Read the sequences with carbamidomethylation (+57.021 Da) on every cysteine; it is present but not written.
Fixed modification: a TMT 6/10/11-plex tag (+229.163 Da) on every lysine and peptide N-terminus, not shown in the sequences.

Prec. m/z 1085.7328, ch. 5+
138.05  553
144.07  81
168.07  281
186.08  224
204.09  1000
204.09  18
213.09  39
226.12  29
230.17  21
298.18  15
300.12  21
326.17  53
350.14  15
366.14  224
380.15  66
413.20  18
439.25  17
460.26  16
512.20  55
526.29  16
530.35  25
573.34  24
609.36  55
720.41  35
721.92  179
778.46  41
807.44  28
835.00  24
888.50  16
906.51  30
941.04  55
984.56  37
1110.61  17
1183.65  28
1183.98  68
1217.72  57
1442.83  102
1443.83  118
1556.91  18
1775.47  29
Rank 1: no peptide assigned
Observed mass: 5423.628 Da

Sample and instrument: organism=Haliotis discus hannai. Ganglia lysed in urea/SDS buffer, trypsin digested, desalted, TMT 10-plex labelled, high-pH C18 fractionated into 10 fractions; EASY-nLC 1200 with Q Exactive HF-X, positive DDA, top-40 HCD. Protease: trypsin. Fragmentation | HCD.